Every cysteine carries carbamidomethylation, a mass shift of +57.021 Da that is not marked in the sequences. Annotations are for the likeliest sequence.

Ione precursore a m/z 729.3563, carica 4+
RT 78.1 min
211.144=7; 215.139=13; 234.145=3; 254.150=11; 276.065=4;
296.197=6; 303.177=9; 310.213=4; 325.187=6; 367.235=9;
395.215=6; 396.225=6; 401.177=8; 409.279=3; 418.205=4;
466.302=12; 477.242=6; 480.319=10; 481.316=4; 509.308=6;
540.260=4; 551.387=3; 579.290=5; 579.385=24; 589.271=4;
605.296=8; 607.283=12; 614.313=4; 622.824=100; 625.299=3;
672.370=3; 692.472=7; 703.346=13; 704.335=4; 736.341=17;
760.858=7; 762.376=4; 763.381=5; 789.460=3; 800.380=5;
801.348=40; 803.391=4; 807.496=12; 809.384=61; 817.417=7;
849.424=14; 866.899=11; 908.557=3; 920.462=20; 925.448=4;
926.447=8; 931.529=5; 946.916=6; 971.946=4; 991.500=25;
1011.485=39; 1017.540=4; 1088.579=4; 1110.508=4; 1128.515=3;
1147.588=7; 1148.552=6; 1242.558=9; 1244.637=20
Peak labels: 303.177 -> y3 +AGR | 418.205 -> y4 +D | 801.348 -> y8 | 401.177 -> y8^2 | 1011.485 -> y10 +PI | 1148.552 -> y11 +H | 625.299 -> y12^2 +T | 703.346 -> y14^2 +GV | 760.858 -> y15^2 +D | 809.384 -> y16^2 +P | 866.899 -> y17^2 +D | 946.916 -> y18^2 +C | 211.144 -> b2 +IP | 310.213 -> b3 +V | 409.279 -> b4 +V | 480.319 -> b5 +A | 579.385 -> b6 +V | 692.472 -> b7 +L | 807.496 -> b8 +D | 800.380 -> y16-18^2 | 551.387 -> a6 | 276.065 -> int. CD | 296.197 -> int. PVV | 367.235 -> int. PVVA | 466.302 -> int. PVVAV | 607.283 -> int. PDGVTH
Peptide: IPVVAVLDTNCDPDGVTHPIPGNDDAGR (prob. 99%)
Modified residues: only the fixed ones; Molecular formula: C123H196N36O44S; Intensity explained: 47%; Bonds covered: 18 of 27; From protein: Small ribosomal subunit protein uS2 (rpsB, A0A3G8M3G0); Residues: 182-209; Observed mass: 2913.396 Da; Order not fixed by the main ion series: I1-P2, T9-N10, G15-V16, P19-I20, P21-D24, A26-R28

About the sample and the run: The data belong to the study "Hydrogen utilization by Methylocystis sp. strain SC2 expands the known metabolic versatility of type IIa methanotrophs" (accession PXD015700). Species: Methylocystis hydrogenophila. The sample: strain: SC2; material: cells. The peptides result from digestion with trypsin. MS instrument: Q Exactive.